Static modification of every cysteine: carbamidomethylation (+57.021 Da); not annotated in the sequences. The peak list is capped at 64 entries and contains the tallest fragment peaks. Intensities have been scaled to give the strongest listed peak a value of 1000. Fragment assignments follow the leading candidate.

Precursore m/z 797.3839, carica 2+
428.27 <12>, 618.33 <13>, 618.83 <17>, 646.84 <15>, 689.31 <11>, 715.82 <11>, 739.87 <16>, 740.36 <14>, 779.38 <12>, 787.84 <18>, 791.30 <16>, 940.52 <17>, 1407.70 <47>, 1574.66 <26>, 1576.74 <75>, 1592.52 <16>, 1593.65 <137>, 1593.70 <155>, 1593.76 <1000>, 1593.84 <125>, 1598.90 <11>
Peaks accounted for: y10 940.52 | y13²⁺ 618.33 | y14²⁺ 646.84 | y15 1407.70 | y16²⁺ 739.87 | b8 791.30 | b16-NH3²⁺ 715.82 | prec 1593.76 | y13²⁺ isotope 618.83
Shortlist:
- DAN(deam)GHGTHVAGTIGSAK (90%)
Modified residues: deamidation on N3
Elemental formula: C65H104N22O25
Intensity explained: 65%
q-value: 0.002
Measured neutral mass: 1592.753 Da

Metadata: Enzyme: trypsin. Spectra were recorded on autoflex using CID fragmentation.